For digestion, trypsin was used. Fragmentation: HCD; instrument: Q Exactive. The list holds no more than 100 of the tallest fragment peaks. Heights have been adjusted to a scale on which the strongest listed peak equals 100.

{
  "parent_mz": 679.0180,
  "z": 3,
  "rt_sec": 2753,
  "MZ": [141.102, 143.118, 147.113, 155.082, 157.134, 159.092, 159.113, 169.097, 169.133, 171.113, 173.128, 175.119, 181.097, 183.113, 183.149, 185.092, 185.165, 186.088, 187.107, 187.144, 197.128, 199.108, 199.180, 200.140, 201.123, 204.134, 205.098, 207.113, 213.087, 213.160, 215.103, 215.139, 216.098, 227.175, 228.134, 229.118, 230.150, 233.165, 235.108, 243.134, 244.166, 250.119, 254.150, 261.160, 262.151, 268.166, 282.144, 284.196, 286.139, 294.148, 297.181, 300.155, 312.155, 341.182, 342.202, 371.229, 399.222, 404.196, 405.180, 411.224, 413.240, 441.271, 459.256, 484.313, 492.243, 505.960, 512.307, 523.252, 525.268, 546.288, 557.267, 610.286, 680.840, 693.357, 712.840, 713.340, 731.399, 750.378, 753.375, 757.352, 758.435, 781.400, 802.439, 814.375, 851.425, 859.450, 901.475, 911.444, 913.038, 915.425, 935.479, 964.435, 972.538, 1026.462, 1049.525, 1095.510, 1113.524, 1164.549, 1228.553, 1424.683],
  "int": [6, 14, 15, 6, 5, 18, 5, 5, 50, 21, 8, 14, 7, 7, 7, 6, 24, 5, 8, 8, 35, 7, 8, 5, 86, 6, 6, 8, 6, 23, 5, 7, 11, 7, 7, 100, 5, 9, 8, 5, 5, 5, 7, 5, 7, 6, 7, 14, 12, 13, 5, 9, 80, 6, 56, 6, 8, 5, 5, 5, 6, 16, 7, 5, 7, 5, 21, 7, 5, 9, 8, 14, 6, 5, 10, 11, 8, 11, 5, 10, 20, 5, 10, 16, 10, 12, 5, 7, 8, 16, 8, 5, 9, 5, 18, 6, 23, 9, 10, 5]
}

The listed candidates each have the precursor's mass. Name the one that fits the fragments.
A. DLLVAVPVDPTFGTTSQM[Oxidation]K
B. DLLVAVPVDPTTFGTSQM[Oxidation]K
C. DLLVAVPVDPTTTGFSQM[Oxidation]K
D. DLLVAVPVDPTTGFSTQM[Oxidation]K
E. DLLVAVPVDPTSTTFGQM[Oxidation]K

Candidate D. Match counts for b and y ions: 13 for A, 14 for B, 14 for C, 16 for D and 12 for E.

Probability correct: 99%
Fragment matches: 229.118 b2, 201.123 a2, 312.155 internal-PVD, 342.202 b3, 1113.524 y10, 512.307 b5, 1049.525 y10-CH4SO, 814.375 y7, 441.271 b4, 915.425 y8, 147.113 y1, 610.286 y5, 284.196 internal-LVA, 294.148 y2, 750.378 y7-CH4SO, 713.340 y13++ isotope, 712.840 y13++, 851.425 y8-CH4SO, 1228.553 y11, 757.352 y6, 546.288 y5-CH4SO, 1164.549 y11-CH4SO, 300.155 internal-PTT, 557.267 y10++, 282.144 internal-PTT-H2O, 523.252 y4, 459.256 y4-CH4SO, 1095.510 y10-H2O, 680.840 y13-CH4SO++, 268.166 internal-AVP, 693.357 y6-CH4SO, 753.375 y14-H2O++, 411.224 internal-VPVD, 404.196 y3-H2O, 230.150 y2-CH4SO, 484.313 a5, 525.268 y10-CH4SO++, 1424.683 y13, 405.180 y3-NH3